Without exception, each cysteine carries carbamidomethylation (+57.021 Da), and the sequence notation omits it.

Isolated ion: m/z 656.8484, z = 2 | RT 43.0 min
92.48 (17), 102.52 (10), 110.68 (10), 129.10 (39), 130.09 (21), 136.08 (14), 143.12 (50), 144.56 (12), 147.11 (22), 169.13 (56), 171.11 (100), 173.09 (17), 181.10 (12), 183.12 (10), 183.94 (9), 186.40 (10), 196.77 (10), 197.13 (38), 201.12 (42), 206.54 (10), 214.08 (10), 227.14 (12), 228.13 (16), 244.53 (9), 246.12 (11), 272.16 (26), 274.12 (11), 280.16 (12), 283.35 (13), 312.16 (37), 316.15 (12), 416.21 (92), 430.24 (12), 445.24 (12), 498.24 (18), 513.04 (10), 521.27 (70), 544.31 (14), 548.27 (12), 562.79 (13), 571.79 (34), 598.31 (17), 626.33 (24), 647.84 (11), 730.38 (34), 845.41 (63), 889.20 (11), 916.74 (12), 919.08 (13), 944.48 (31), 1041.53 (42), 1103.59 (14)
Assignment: VATPVDWKPGDK (0.99)
Formula: C60H93N15O18; Error: -0.0 ppm; Share of listed intensity explained: 70%; Cleavages seen: 8 of 11
Annotation:
- 129.10: y1-H2O
- 130.09: y1-NH3
- 143.12: a2
- 147.11: y1
- 169.13: int(PV-CO)
- 171.11: b2
- 173.09: int(AT)
- 197.13: int(PV)
- 272.16: b3
- 312.16: int(PVD)
- 416.21: y4
- 498.24: int(PVDW)
- 521.27: y9++
- 544.31: y5
- 562.79: y10-H2O++
- 571.79: y10++
- 598.31: y11-H2O++
- 626.33: int(PVDWK)
- 647.84: parent-H2O++
- 730.38: y6
- 845.41: y7
- 944.48: y8
- 1041.53: y9

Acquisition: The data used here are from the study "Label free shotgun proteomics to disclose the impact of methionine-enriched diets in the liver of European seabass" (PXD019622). The sample was obtained from Dicentrarchus labrax. Experimental condition: material: liver; time: 85 days of feeding. Proteins were cut into peptides with trypsin. Instrument | Q Exactive.